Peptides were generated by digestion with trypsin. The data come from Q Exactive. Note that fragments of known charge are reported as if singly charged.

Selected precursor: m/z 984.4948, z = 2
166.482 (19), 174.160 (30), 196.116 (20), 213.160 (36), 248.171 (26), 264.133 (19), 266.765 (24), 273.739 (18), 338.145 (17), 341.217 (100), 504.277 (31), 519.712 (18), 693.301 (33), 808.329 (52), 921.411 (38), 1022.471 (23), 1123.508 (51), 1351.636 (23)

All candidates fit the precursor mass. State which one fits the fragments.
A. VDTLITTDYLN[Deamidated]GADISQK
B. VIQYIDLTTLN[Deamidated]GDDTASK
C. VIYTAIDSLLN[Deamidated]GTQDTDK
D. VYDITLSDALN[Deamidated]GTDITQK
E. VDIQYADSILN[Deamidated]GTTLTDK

B
The matched b and y ions number 0 for A, 9 for B, 1 for C, 0 for D and 0 for E.

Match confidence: near certain, 98%
Peak assignments: [(213.160, "b2"), (341.217, "b3"), (504.277, "b4"), (693.301, "y7"), (808.329, "y8"), (921.411, "y9"), (1022.471, "y10"), (1123.508, "y11"), (1351.636, "y13")]